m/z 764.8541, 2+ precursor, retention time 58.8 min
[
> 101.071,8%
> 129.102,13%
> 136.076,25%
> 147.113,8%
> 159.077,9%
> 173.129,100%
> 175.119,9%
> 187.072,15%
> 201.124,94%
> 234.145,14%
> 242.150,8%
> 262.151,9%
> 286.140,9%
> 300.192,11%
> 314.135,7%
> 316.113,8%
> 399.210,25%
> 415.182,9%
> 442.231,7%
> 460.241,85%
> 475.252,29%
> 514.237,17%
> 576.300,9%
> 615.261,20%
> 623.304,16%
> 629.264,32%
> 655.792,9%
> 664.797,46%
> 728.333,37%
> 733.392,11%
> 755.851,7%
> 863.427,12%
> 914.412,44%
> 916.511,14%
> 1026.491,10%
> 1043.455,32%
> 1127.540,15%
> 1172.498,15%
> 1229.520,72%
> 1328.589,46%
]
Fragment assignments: 175.119 is y(1) +R | 262.151 is y(2) +S | 399.210 is y(3) +H | 514.237 is y(4) +D | 629.264 is y(5) +D | 728.333 is y(6) +V | 914.412 is y(7) +W | 1043.455 is y(8) +E | 1172.498 is y(9) +E | 1229.520 is y(10) +G | 615.261 is y(10)++ | 1328.589 is y(11) +V | 664.797 is y(11)++ | 201.124 is b(2) +TV | 300.192 is b(3) +V | 655.792 is y(11)-H2O++ | 173.129 is a(2) | 755.851 is precursor-H2O++ | 159.077 is GE-CO internal | 187.072 is GE internal | 286.140 is VGE internal | 316.113 is GEE internal | 415.182 is VGEE internal
Leading candidate: TVVGEEWVDDHSR (prob. 0.99)
Calculated monoisotopic mass: 1527.6954 Da | Precursor mass error: -1.1 ppm | Precursor neutral mass: 1527.694 Da | Order not fixed by the main ion series: T1-V2

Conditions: The sample was prepared from Homo sapiens. The sample: material: saliva; clinical group: healthy; fraction: 1. Fragmentation by HCD.